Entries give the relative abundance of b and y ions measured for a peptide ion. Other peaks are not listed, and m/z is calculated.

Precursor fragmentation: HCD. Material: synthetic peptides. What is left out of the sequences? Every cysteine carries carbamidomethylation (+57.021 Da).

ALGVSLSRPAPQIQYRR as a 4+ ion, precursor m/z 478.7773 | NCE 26
185.13 4 b2
524.63 10 y13^3+
525.31 3 b11^2+
557.65 4 y14^3+
564.82 1 y9^2+
576.66 100 y15^3+
614.35 6 y16^3+

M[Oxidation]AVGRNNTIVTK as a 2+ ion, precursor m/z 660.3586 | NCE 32
147.11 59 y1
219.08 11 b2
248.16 100 y2
318.15 9 b3
347.23 37 y3
380.18 7 b7^2+
430.71 56 b8^2+
460.31 5 y4
487.25 12 b9^2+
531.27 3 b5
536.78 6 b10^2+
587.31 8 b11^2+
645.31 6 b6
759.36 3 b7
860.40 32 b8
973.49 43 b9
1002.57 9 y9
1072.56 45 b10
1101.64 5 y10
1173.60 12 b11

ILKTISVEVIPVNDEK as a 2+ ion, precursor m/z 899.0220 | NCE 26
147.11 3 y1
276.16 12 y2
355.27 12 b3
456.32 19 b4
505.23 9 y4
569.40 16 b5
656.43 3 b6
701.35 100 y6
755.50 16 b7
785.94 38 y14^2+
814.43 25 y7
842.48 9 y15^2+
884.55 9 b8
913.50 16 y8
983.61 12 b9
1042.54 38 y9
1096.70 41 b10
1141.61 16 y10
1228.64 53 y11
1341.73 16 y12
1442.77 16 y13

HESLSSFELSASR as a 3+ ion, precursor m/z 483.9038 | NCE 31
175.12 38 y1
262.15 11 y2
267.11 14 b2
333.19 31 y3
420.22 100 y4
467.22 16 b4
533.30 66 y5
554.26 9 b5
641.29 31 b6
662.35 39 y6
788.36 18 b7
917.40 35 b8

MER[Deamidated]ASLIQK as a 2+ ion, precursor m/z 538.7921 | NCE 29
147.11 24 y1
261.09 71 b2
275.17 22 y2
388.26 13 y3
418.18 7 b3
501.34 16 y4
588.37 35 y5
659.41 100 y6
816.49 27 y7
945.54 7 y8

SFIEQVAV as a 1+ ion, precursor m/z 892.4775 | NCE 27
189.12 9 y2
235.11 63 b2
348.19 74 b3
416.25 14 y4
477.23 65 b4
605.29 84 b5
704.36 100 b6
775.40 25 b7

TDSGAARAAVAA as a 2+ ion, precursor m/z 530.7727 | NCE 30
161.09 54 y2
217.08 70 b2
304.11 10 b3
365.68 9 b8^2+
432.17 5 b5
450.73 20 b10^2+
486.25 3 b11^2+
558.34 8 y6
629.37 26 y7
659.31 5 b7
700.41 14 y8
730.35 16 b8
757.43 38 y9
844.46 100 y10
900.45 59 b10
959.49 10 y11
971.49 11 b11

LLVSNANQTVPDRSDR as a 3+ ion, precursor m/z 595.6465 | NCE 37
175.12 34 y1
227.18 56 b2
267.14 5 y4^2+
290.15 1 y2
326.24 2 b3
373.18 7 y6^2+
377.18 5 y3
422.72 3 y7^2+
473.24 6 y8^2+
533.28 9 y4
537.27 5 y9^2+
594.29 14 y10^2+
629.81 18 y11^2+
686.83 22 y12^2+
730.35 100 y13^2+
745.36 5 y6
779.88 94 y14^2+
836.42 13 y15^2+

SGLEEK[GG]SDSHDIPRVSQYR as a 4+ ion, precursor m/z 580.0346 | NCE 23
258.14 15 b3
387.19 8 b4
424.23 2 y10^3+
453.24 40 y11^3+
491.58 2 y12^3+
509.79 9 y8^2+
516.23 3 b5
520.59 11 y13^3+
567.31 9 y9^2+
601.30 26 y14^3+
635.84 2 y10^2+
644.32 42 y15^3+
650.28 3 b11^2+
679.35 5 y11^2+
687.33 100 y16^3+
725.03 25 y17^3+
736.87 3 y12^2+
744.03 12 y18^3+
758.37 3 b6
780.38 4 y13^2+
960.43 8 b8

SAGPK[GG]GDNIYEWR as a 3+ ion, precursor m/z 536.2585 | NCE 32
159.08 16 b2
175.12 7 y1
216.10 5 b3
327.16 5 y4^2+
361.20 37 y2
421.19 1 b8^2+
490.24 31 y3
555.29 3 b5
612.31 1 b6
647.81 2 y9^2+
653.30 100 y4
696.34 14 y10^2+
716.83 3 b12^2+
724.85 9 y11^2+
727.34 5 b7
766.39 8 y5
841.38 13 b8
880.43 4 y6
954.46 3 b9
995.46 1 y7
1052.48 12 y8
1294.62 2 y9

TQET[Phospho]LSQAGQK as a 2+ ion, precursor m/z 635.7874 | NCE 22
147.11 12 y1
230.11 65 b2
332.19 18 y3
359.16 24 b3
403.23 15 y4
531.29 17 y5
585.26 7 y10^2+
618.32 100 y6
653.25 12 b5
731.40 20 y7
740.29 6 b6
912.42 25 y8
939.38 6 b8
1041.46 62 y9

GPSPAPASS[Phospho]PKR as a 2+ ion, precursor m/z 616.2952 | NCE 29
155.08 18 b2
175.12 8 y1
242.11 26 b3
400.27 16 y3
410.20 33 b5
411.70 58 y7^2+
495.74 100 y9^2+
539.26 16 y10^2+
578.29 4 b7
587.78 5 y11^2+
654.30 5 y5
665.33 3 b8
822.39 82 y7
893.42 13 y8
990.48 40 y9
1077.51 19 y10

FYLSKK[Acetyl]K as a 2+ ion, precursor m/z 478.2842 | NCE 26
147.11 6 y1
311.14 42 b2
317.22 12 y2
323.22 16 y5^2+
404.75 31 y6^2+
424.22 4 b3
445.31 7 y3
511.26 2 b4
532.35 43 y4
645.43 100 y5
808.49 18 y6

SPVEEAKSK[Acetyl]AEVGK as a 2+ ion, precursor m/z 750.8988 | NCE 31
147.11 20 y1
185.09 60 b2
204.13 100 y2
284.16 57 b3
303.20 68 y3
413.20 49 b4
432.25 22 y4
480.28 6 y9^2+
503.28 32 y5
535.28 4 b10^2+
542.25 47 b5
544.80 6 y10^2+
599.80 17 b11^2+
609.32 38 y11^2+
613.28 41 b6
658.86 33 y12^2+
673.39 21 y6
707.38 75 y13^2+
741.38 17 b7
760.42 88 y7
828.41 8 b8
888.51 70 y8
959.55 76 y9
998.52 14 b9
1069.55 23 b10
1088.59 76 y10
1198.59 42 b11
1217.64 95 y11
1297.66 30 b12
1316.71 40 y12
1354.68 8 b13